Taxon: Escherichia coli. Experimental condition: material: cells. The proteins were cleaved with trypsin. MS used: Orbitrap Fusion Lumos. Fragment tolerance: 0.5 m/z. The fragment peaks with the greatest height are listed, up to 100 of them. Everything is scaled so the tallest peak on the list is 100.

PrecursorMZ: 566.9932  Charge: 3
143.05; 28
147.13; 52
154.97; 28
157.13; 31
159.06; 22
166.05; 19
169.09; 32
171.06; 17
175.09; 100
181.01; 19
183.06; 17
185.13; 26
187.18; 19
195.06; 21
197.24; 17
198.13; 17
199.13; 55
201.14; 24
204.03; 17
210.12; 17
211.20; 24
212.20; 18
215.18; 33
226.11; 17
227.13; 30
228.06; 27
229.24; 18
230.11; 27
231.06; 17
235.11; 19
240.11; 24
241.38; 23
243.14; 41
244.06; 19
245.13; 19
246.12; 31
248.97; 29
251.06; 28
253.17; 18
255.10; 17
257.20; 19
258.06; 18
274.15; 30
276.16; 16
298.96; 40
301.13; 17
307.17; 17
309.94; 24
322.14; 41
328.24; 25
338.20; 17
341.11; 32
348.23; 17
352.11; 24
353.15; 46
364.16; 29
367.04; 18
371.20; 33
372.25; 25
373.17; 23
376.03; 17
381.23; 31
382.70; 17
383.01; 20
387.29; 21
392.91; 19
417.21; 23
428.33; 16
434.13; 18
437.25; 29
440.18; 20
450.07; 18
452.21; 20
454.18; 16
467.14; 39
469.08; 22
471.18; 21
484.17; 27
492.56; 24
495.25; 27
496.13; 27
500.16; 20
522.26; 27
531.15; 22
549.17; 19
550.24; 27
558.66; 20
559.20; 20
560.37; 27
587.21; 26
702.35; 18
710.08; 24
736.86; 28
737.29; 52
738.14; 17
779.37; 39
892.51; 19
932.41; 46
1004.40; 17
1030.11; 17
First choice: IIAGNIINFSREPVR 0.99
Modified residues: none
Elemental formula: C76H127N23O21
Matched intensity: 19%
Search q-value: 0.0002
Organism: Escherichia coli
Measured neutral mass: 1697.958 Da
Stretches of unproven order: A3-I6, N8-S10
Ion assignments: 175.09 -> y1, 274.15 -> y2, 371.20 -> y3, 500.16 -> y4, 1004.40 -> y8, 559.20 -> y9++, 737.29 -> y13++, 227.13 -> b2, 348.23 -> b7++, 522.26 -> b10++, 157.13 -> y1-H2O, 353.15 -> y3-H2O, 199.13 -> a2